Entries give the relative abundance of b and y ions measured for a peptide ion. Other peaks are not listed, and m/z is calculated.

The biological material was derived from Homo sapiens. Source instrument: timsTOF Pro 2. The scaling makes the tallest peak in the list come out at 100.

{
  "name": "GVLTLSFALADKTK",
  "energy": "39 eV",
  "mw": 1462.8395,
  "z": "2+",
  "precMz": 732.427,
  "Mz": [980.541, 893.509, 491.282, 1194.673, 270.181, 376.255, 371.229, 746.441, 562.320, 1093.625, 248.160, 718.413, 571.345, 675.404, 484.313, 1307.757, 902.535, 789.451, 1317.741],
  "RelativeIntensity": [100, 55, 49, 49, 41, 38, 35, 33, 31, 28, 28, 25, 25, 25, 21, 19, 19, 18, 10],
  "ann": ["y9", "y8", "y4", "y11", "b3", "y3", "b4", "y7", "y5", "y10", "y2", "b7", "b6", "y6", "b5", "y12", "b9", "b8", "b13"]
}

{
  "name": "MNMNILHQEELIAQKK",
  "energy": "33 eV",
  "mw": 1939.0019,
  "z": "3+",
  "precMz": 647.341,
  "Mz": [904.988, 612.341, 782.446, 668.883, 725.425, 829.514, 587.388, 847.967, 717.342, 833.408, 1086.615, 1336.758, 474.303],
  "RelativeIntensity": [100, 69, 56, 54, 51, 49, 38, 38, 29, 24, 19, 19, 14],
  "ann": ["y15++", "y10++", "y13++", "y11++", "y12++", "y7", "y5", "y14++", "b6", "b14++", "y9", "y11", "y4"]
}

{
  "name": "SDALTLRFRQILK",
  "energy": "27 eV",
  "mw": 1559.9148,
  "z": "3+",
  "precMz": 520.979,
  "Mz": [651.370, 679.935, 644.417, 737.449, 260.197, 657.441],
  "RelativeIntensity": [100, 77, 63, 53, 43, 18],
  "ann": ["b11++", "y11++", "y10++", "y12++", "y2", "y5"]
}

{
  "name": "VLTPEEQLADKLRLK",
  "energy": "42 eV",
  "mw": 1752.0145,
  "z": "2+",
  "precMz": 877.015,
  "Mz": [416.298, 669.345, 540.303, 772.504, 657.477, 910.488, 956.625, 1224.647, 1439.822, 1213.726, 1540.869, 529.382],
  "RelativeIntensity": [100, 92, 90, 85, 74, 63, 54, 33, 22, 20, 19, 9],
  "ann": ["y3", "b6", "b5", "y6", "y5", "b8", "y8", "b11", "y12", "y10", "y13", "y4"]
}

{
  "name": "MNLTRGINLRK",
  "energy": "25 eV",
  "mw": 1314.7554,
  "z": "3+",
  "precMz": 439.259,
  "Mz": [592.865, 535.843, 479.301, 428.777, 585.332, 530.341, 303.214, 643.425, 246.091, 416.298, 700.446, 673.345],
  "RelativeIntensity": [100, 38, 17, 12, 11, 10, 8, 8, 7, 7, 5, 5],
  "ann": ["y10++", "y9++", "y8++", "y7++", "b10++", "y4", "y2", "y5", "b2", "y3", "y6", "b6"]
}

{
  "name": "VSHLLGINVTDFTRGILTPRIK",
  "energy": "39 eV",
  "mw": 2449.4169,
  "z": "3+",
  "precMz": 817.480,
  "Mz": [437.251, 951.052, 550.335, 324.167, 720.440, 577.872, 865.999, 808.978, 727.482, 805.936, 1132.666, 922.541, 1064.136, 1007.594, 513.351, 607.356, 777.425, 834.483, 614.398, 651.406, 897.588, 862.478, 840.567],
  "RelativeIntensity": [100, 86, 83, 57, 49, 46, 43, 40, 39, 39, 39, 37, 35, 34, 33, 31, 30, 26, 23, 22, 21, 20, 7],
  "ann": ["b4", "y17++", "b5", "b3", "b7", "y10++", "y15++", "y14++", "y6", "b15++", "y20++", "y16++", "y19++", "y18++", "y4", "b6", "b14++", "b8", "y5", "y11++", "y8", "b16++", "y7"]
}